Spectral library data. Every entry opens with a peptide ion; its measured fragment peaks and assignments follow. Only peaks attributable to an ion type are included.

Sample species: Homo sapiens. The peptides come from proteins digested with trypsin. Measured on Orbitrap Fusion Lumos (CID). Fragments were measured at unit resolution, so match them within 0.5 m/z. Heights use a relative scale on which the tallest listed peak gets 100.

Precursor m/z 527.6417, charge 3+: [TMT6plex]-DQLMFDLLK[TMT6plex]
376.31 69 y1
377.30 5 y1 iso1
432.75 11 y5^2 or b5^2
456.31 2 b2-NH3
489.36 38 y2
546.83 67 b7^2
586.35 3 b3
594.36 8 b8-H2O^2
603.38 100 b8^2
717.37 16 b4
718.41 3 b4 iso1
979.40 15 b6
980.43 3 b6 iso1
1092.56 5 b7
Conf.: 0.99

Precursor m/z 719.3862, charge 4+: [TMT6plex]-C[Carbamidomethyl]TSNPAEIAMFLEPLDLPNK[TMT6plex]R
551.88 38 b8^2
587.41 100 b9^2
591.47 67 y8^2
652.98 47 b10^2
656.09 78 y9^2
692.46 13 b4
712.51 27 y10^2
726.55 33 b11^2
783.02 52 b12^2
786.11 63 y11^2
851.62 59 y12^2
887.12 25 y13^2 or b14-H2O^2
989.41 5 b7
Conf.: 0.99

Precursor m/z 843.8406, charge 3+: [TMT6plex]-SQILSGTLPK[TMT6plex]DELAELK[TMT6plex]
489.14 10 y2
618.44 9 y3
671.48 21 b4
751.06 67 y9^2
800.15 100 b11^2
802.54 35 y5
807.51 15 y10^2
837.89 20 precursor-H2O^3
886.62 45 y12^2
914.49 9 y6-NH3
916.73 9 b7
930.39 71 y13^2
931.68 33 y6
932.65 15 y6 iso1
1021.35 37 b15^2
1029.80 13 b8
1043.62 20 y15^2
1077.89 23 b16^2
Conf.: 0.99

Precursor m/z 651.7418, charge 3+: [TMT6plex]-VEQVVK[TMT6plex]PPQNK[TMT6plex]
301.27 8 a1
376.20 9 y1
406.81 9 y5^2
458.31 10 b2
571.57 100 b6^2
585.47 25 y6^2
586.17 14 b3
619.84 90 b7^2
684.46 13 y8^2
685.37 14 b4
732.60 9 b9^2
748.69 11 y9^2
784.48 9 b5
812.61 79 y5
813.45 43 y5 iso1
1141.77 9 b6
Conf.: 0.99